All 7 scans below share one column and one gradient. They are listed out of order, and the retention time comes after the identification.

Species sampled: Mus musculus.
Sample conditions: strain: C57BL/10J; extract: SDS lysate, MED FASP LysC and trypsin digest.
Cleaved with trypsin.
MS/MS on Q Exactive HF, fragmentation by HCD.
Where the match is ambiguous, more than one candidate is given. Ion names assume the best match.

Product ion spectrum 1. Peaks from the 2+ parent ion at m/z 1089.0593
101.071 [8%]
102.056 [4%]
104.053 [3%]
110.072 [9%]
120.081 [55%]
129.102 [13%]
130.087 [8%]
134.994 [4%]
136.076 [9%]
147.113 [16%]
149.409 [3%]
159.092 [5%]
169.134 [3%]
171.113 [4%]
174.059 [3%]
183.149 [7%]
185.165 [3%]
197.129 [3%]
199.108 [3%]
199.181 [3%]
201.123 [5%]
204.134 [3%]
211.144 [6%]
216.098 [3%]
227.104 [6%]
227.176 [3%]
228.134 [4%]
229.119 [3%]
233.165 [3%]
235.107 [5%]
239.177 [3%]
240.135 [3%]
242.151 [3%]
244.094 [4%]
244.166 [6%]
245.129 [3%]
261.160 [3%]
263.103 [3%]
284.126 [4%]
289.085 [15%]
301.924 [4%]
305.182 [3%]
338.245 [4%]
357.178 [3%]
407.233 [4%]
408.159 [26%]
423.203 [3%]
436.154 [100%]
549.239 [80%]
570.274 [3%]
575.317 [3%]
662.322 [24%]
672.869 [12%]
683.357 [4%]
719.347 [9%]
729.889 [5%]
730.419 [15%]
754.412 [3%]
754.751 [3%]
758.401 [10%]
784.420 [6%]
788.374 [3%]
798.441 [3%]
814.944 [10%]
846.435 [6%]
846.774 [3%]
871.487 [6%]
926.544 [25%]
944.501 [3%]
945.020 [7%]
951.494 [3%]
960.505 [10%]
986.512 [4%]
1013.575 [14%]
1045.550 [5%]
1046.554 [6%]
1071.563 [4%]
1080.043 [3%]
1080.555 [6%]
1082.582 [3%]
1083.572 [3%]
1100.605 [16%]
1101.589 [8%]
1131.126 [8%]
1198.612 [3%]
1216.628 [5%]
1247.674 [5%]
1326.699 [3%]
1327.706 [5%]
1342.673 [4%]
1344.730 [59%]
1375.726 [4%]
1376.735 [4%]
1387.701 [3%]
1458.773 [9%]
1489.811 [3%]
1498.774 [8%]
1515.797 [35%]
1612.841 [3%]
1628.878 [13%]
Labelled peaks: 147.113 (y1) | 730.419 (y6) | 926.544 (y8) | 1013.575 (y9) | 1100.605 (y10) | 1247.674 (y11) | 1344.730 (y12) | 672.869 (y12 2+) | 1458.773 (y13) | 729.889 (y13 2+) | 1515.797 (y14) | 758.401 (y14 2+) | 1628.878 (y15) | 814.944 (y15 2+) | 871.487 (y16 2+) | 945.020 (y17 2+) | 174.059 (b1) | 289.085 (b2) | 436.154 (b3) | 549.239 (b4) | 662.322 (b5) | 719.347 (b6) | 129.102 (y1-H2O) | 130.087 (y1-NH3) | 1083.572 (y10-NH3) | 1327.706 (y12-NH3) | 1498.774 (y14-NH3) | 408.159 (a3) | 169.134 (int PV-CO) | 171.113 (int LG) | 197.129 (int PV) | 199.181 (int LL-CO) | 227.176 (int LL) | 233.165 (int FL-CO) | 235.107 (int FS) | 245.129 (int PF) | 261.160 (int FL) | 263.103 (int DF) | 101.071 (Imm-Q) | 102.056 (Imm-E) | 104.053 (Imm-M) | 120.081 (Imm-F)
Best hit: (ac)-MDFLLGNPFSSPVGQRIEK (prob. 99%)
RT (min): 105.5

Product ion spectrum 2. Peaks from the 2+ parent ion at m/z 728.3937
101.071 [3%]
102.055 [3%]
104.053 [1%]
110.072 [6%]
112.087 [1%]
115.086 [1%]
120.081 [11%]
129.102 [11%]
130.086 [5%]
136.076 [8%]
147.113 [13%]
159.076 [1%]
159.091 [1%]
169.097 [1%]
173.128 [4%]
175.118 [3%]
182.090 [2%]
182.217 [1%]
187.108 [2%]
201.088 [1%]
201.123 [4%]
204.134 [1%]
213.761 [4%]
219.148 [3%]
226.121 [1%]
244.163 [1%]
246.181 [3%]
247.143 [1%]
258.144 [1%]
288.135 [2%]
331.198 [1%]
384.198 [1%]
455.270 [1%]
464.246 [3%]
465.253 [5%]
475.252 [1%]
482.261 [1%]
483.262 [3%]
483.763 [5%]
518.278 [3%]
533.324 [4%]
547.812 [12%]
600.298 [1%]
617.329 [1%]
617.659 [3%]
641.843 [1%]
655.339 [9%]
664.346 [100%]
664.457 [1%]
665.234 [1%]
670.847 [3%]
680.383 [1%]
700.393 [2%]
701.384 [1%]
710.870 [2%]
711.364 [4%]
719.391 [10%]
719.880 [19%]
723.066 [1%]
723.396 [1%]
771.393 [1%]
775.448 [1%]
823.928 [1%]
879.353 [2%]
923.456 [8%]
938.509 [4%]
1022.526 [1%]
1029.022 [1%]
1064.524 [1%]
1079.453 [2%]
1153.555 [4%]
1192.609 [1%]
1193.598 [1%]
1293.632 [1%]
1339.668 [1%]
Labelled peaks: 147.113 (y1) | 533.324 (y4) | 775.448 (y6) | 938.509 (y7) | 547.812 (y8 2+) | 247.143 (b2) | 518.278 (b4) | 923.456 (b7) | 1022.526 (b8) | 1153.555 (b9) | 655.339 (b10 2+) | 129.102 (y1-H2O) | 130.086 (y1-NH3) | 1192.609 (y9-NH3) | 1339.668 (y10-NH3) | 219.148 (a2) | 719.391 (p-H2O 2+) | 719.880 (p-NH3 2+) | 102.055 (Imm-E) | 104.053 (Imm-M) | 112.087 (Imm-R-NH3) | 120.081 (Imm-F) | 136.076 (Imm-Y)
Best hit: VFDRYLEVMRK (prob. 99%)
RT (min): 61.6

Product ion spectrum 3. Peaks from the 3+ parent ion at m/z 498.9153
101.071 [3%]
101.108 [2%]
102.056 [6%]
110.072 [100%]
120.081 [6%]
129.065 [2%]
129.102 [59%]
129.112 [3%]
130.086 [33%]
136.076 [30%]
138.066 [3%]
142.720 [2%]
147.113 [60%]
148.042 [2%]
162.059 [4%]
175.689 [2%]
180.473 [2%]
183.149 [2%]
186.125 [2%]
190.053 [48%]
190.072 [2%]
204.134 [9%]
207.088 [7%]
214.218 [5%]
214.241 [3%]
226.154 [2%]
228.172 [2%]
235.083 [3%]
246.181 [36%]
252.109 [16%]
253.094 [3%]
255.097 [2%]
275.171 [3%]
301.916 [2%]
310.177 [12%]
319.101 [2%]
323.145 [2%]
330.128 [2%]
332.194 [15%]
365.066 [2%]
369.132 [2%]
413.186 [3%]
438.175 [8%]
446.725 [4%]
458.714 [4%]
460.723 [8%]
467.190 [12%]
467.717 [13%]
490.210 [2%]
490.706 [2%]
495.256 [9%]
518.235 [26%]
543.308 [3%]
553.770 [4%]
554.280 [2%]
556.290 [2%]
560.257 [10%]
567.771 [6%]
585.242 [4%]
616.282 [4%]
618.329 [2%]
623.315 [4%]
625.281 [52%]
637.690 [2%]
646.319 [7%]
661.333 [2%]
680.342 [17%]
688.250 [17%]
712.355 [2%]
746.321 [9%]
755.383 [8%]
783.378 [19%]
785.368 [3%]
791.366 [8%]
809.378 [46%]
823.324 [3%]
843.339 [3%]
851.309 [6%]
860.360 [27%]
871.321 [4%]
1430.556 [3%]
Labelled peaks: 147.113 (y1) | 246.181 (y2) | 712.355 (y6) | 543.308 (b5) | 646.319 (b6) | 783.378 (b7) | 460.723 (b8 2+) | 518.235 (b9 2+) | 567.771 (b10 2+) | 625.281 (b11 2+) | 129.102 (y1-H2O) | 130.086 (y1-NH3) | 228.172 (y2-H2O) | 467.717 (y8-H2O 2+) | 616.282 (b11-H2O 2+) | 755.383 (a7) | 253.094 (int HD) | 330.128 (int DVD) | 467.190 (int HDVD) | 101.108 (Imm-K) | 110.072 (Imm-H) | 129.112 (Imm-R)
Best hit: MRALACHHDVDVK (prob. 99%)
RT (min): 26.4

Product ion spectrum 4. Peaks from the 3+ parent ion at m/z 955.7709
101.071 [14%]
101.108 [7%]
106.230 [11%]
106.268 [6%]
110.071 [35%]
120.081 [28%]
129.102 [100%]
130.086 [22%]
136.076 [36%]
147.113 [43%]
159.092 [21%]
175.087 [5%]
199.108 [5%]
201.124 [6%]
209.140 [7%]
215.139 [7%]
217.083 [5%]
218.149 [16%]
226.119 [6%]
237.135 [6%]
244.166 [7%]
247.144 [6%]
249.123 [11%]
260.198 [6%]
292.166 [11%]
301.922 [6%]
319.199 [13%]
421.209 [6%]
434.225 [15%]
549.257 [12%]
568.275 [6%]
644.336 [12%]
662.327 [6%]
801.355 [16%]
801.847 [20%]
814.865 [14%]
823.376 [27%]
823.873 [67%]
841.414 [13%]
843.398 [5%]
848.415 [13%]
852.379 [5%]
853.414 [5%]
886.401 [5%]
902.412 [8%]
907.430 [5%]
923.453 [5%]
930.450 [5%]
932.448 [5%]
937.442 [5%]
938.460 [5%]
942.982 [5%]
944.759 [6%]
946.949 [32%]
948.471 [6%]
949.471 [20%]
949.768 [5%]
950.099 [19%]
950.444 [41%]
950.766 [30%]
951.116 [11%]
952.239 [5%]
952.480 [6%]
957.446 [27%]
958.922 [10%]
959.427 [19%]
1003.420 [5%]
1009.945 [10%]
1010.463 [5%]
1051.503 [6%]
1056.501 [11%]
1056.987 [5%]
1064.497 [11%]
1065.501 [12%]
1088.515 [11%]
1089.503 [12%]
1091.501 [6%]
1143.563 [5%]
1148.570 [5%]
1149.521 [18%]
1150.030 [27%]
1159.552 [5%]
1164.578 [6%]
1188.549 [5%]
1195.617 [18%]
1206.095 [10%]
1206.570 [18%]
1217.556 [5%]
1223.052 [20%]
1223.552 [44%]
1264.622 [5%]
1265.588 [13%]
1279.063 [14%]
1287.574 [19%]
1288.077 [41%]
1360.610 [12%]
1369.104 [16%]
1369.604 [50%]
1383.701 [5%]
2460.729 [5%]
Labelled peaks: 147.113 (y1) | 218.149 (y2) | 319.199 (y3) | 434.225 (y4) | 549.257 (y5) | 662.327 (y6) | 848.415 (y7) | 949.471 (y8) | 1064.497 (y9) | 1264.622 (y11) | 1056.501 (y19 2+) | 1149.521 (y21 2+) | 1223.052 (y22 2+) | 1287.574 (y23 2+) | 1369.104 (y24 2+) | 292.166 (b2) | 421.209 (b3) | 568.275 (b4) | 801.355 (b14 2+) | 958.922 (b17 2+) | 129.102 (y1-H2O) | 130.086 (y1-NH3) | 201.124 (y2-NH3) | 644.336 (y6-H2O) | 932.448 (y8-NH3) | 946.949 (y17-NH3 2+) | 1279.063 (y23-NH3 2+) | 1360.610 (y24-NH3 2+) | 823.376 (b7-H2O) | 1150.030 (b20-H2O 2+) | 101.108 (a1) | 949.768 (p-H2O 3+) | 950.099 (p-NH3 3+) | 120.081 (Imm-F) | 136.076 (Imm-Y) | 159.092 (Imm-W) | 959.427 (b17 2+ isotope) | 1065.501 (y9 isotope) | 1223.552 (y22 2+ isotope) | 1288.077 (y23 2+ isotope) | 1369.604 (y24 2+ isotope)
Best hit: KYEFGESDLRSACDTVDTWLDDTAK (prob. 99%)
RT (min): 102.7

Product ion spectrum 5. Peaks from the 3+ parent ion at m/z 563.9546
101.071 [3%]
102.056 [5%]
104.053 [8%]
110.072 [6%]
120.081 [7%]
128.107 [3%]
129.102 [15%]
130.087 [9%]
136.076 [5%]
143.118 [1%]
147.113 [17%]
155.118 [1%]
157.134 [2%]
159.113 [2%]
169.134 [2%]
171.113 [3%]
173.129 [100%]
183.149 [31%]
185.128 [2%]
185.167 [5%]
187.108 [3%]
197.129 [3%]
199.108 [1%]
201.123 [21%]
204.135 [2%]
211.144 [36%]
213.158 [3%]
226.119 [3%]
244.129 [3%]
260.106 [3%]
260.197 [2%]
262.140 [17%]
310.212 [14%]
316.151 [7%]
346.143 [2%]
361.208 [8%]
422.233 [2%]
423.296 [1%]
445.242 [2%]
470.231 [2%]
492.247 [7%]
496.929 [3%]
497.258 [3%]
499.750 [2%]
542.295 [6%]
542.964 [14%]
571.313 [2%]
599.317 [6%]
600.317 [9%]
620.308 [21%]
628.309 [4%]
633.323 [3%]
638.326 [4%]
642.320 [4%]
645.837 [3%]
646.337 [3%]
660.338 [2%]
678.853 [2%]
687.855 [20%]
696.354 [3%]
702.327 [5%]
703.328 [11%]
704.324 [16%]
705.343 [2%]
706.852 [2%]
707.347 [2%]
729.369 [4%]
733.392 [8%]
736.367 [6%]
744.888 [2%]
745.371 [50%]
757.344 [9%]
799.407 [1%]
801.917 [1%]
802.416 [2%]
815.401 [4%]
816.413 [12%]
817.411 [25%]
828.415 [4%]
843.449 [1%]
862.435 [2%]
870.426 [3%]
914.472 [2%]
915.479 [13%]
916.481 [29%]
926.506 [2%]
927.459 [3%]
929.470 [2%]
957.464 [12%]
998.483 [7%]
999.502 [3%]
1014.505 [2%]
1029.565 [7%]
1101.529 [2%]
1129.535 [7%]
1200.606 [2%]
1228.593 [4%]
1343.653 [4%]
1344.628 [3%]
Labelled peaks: 147.113 (y1) | 262.140 (y2) | 361.208 (y3) | 492.247 (y4) | 620.308 (y6) | 733.392 (y7) | 862.435 (y8) | 638.326 (y11 2+) | 687.855 (y12 2+) | 745.371 (y13 2+) | 801.917 (y14 2+) | 201.123 (b2) | 316.151 (b3) | 828.415 (b7) | 957.464 (b8) | 129.102 (y1-H2O) | 130.087 (y1-NH3) | 244.129 (y2-H2O) | 1101.529 (y10-H2O) | 678.853 (y12-H2O 2+) | 736.367 (y13-H2O 2+) | 470.231 (b8-H2O 2+) | 173.129 (a2) | 929.470 (a8) | 143.118 (int LG-CO) | 171.113 (int LG) | 260.106 (int GAM) | 346.143 (int MVD) | 101.071 (Imm-Q) | 102.056 (Imm-E) | 104.053 (Imm-M) | 802.416 (y14 2+ isotope)
Best hit: SLDVRQEELGAMVDK (prob. 99%)
RT (min): 64.3

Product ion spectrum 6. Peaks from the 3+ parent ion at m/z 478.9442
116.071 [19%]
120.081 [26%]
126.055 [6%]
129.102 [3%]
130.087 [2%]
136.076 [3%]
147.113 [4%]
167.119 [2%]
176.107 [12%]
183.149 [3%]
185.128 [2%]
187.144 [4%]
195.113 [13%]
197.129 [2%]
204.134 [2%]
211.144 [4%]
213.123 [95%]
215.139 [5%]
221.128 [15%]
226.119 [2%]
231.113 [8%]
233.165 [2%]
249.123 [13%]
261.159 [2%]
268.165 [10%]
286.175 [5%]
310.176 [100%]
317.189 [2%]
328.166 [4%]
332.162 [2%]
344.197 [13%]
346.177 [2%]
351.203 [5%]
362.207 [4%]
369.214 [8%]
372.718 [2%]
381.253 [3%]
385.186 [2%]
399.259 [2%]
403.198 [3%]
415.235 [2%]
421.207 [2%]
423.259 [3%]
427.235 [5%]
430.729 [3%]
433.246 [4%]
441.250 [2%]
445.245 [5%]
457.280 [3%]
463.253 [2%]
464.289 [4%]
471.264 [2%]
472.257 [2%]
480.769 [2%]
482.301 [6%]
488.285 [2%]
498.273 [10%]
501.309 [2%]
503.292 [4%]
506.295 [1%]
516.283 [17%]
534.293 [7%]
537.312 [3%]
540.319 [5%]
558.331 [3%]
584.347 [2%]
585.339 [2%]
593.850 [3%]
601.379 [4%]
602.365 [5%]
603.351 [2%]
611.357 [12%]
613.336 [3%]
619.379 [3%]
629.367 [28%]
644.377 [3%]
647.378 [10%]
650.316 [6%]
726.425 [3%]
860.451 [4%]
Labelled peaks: 147.113 (y1) | 204.134 (y2) | 445.245 (y8 2+) | 480.769 (y9 2+) | 537.312 (y10 2+) | 593.850 (y11 2+) | 644.377 (y12 2+) | 249.123 (b2) | 362.207 (b3) | 129.102 (y1-H2O) | 130.087 (y1-NH3) | 472.257 (y9-NH3 2+) | 585.339 (y11-NH3 2+) | 231.113 (b2-H2O) | 344.197 (b3-H2O) | 457.280 (b4-H2O) | 399.259 (b7-H2O 2+) | 221.128 (a2) | 120.081 (Imm-F)
Best hit: FTLLALRDLGMGK (prob. 99%)
RT (min): 98.0

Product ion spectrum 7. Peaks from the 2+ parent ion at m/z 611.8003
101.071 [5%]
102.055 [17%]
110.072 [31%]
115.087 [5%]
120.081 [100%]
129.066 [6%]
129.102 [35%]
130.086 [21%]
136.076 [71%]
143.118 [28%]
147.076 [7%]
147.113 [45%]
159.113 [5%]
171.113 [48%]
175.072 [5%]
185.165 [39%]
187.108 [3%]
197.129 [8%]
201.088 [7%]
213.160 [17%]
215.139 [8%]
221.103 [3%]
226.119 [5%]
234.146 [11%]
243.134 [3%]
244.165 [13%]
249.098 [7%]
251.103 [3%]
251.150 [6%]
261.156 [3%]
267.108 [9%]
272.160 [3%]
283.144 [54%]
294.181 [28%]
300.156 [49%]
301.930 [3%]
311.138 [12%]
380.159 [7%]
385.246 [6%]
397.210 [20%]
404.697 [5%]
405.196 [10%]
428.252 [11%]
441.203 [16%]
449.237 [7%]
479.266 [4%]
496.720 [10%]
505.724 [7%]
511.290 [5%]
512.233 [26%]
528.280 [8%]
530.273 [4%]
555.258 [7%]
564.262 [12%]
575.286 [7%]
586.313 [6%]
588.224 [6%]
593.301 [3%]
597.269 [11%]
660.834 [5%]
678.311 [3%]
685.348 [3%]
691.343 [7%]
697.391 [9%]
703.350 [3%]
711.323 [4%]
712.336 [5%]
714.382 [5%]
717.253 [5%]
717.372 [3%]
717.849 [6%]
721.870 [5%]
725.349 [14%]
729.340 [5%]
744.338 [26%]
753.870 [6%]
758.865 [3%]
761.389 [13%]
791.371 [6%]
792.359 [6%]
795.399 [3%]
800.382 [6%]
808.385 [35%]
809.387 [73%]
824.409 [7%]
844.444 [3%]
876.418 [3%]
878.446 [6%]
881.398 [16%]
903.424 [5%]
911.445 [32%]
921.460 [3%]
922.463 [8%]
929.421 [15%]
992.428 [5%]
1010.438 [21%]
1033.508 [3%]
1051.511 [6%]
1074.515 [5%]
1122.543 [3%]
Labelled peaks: 147.113 (y1) | 294.181 (y2) | 597.269 (y5) | 744.338 (y6) | 881.398 (y7) | 441.203 (y7 2+) | 1010.438 (y8) | 505.724 (y8 2+) | 555.258 (y9 2+) | 213.160 (b2) | 479.266 (b4) | 729.340 (b6) | 800.382 (b7) | 929.421 (b8) | 129.102 (y1-H2O) | 130.086 (y1-NH3) | 992.428 (y8-H2O) | 496.720 (y8-H2O 2+) | 711.323 (b6-H2O) | 185.165 (a2) | 102.055 (Imm-E) | 110.072 (Imm-H) | 120.081 (Imm-F)
Best hit: LVEHFCAEFK (prob. 99%)
Apparently also in the isolation window: FYSVNVDYSK, charge 2, m/z 611.30; its peaks: 234.146 (y2) | 311.138 (b2) | 397.210 (y3) | 512.233 (y4) | 725.349 (y6) | 911.445 (y8) | 1074.515 (y9)
RT (min): 59.8